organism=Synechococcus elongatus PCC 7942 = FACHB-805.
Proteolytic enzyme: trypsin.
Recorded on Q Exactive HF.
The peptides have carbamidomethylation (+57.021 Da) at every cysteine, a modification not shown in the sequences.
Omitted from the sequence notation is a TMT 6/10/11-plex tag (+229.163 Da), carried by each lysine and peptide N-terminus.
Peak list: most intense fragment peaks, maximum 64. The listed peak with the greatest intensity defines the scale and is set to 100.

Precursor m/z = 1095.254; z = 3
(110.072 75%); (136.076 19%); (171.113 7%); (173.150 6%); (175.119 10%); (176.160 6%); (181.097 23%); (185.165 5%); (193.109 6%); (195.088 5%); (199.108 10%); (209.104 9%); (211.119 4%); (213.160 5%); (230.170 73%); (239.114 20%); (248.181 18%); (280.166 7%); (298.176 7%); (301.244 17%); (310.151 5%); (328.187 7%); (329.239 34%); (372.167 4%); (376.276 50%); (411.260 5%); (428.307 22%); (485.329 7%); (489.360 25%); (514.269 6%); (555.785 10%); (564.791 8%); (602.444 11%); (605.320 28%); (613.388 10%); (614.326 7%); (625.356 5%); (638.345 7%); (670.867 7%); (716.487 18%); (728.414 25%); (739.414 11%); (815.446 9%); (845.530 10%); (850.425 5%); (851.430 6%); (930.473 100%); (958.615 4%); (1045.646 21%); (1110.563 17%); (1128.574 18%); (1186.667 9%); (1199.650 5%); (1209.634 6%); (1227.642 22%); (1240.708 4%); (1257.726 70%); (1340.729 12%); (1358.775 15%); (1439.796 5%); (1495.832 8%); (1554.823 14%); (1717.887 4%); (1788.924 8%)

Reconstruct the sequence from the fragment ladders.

With a charge of 3+, the precursor at m/z 1095.254 amounts to 3282.740 Da as a neutral molecule.

With water plus a proton (19.018) as the starting point, the y ladder from the C-terminus reads:
y1 376.276: +357.258 = K(+229.16)
y2 489.360: +113.084 = L/I
y3 602.444: +113.084 = L/I
y4 716.487: +114.043 = N
y5 845.530: +129.043 = E
y6 958.615: +113.085 = L/I
y7 1045.646: +87.031 = S
y9 1257.726: +212.080 = tentatively D + P, order unknown
y10 1358.775: +101.049 = T
y11 1495.832: +137.057 = H
Delta mass, final y ion to intact peptide (MH+): 1787.92 = a gap, not read here

b series, N-terminal end first, starting from the mass of a proton (1.007):
b1 329.239: +328.232 = V with the terminal +229.16
b2 428.307: +99.068 = V
b3 485.329: +57.022 = G
b4 613.388: +128.059 = Q
b5 728.414: +115.026 = D
b6 815.446: +87.032 = S
b7 930.473: +115.027 = D
b9 1128.574: +198.101 = tentatively P + T, order unknown
b10 1227.642: +99.068 = V
b11 1340.729: +113.087 = L/I
b12 1439.796: +99.067 = V
b13 1554.823: +115.027 = D
b14 1717.887: +163.064 = Y
b15 1788.924: +71.037 = A

Reading, N- to C-terminus: VVGQDSD[gap 198.101]VLVDYAHT[gap 212.080]SLENLLK (unresolved stretches are given as masses). L stands for leucine or isoleucine, which have the same mass.

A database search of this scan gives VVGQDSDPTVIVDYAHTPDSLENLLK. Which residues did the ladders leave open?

The gap of 198.101 is PT, calculated 198.100.
The gap of 212.080 is PD, calculated 212.080.
The peptide's calculated mass is 3282.739 Da.

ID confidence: 99%
Ions assigned: 376.276: y1 +K, 489.360: y2 +L, 602.444: y3 +L, 716.487: y4 +N, 845.530: y5 +E, 958.615: y6 +L, 1045.646: y7 +S, 1257.726: y9 +PD, 1358.775: y10 +T, 1495.832: y11 +H, 329.239: b1 +V, 428.307: b2 +V, 485.329: b3 +G, 613.388: b4 +Q, 728.414: b5 +D, 815.446: b6 +S, 930.473: b7 +D, 1128.574: b9 +PT, 1227.642: b10 +V, 1340.729: b11 +I, 1439.796: b12 +V, 1554.823: b13 +D, 1717.887: b14 +Y, 1788.924: b15 +A, 1240.708: y9-NH3, 739.414: y11-H2O²⁺, 1110.563: b9-H2O, 1209.634: b10-H2O, 301.244: a1, 1199.650: a10, 171.113: int PT-CO, 181.097: int PT-H2O, 185.165: int VI-CO, 199.108: int PT, 209.104: int AH, 211.119: int HT-CO, 213.160: int VI, 239.114: int HT, 280.166: int PTV-H2O, 298.176: int PTV, 310.151: int AHT, 328.187: int IVD, 372.167: int YAH, 411.260: int PTVI, 625.356: int PTVIVD, 110.072: Imm-H, 136.076: Imm-Y, 230.170: cleaved tag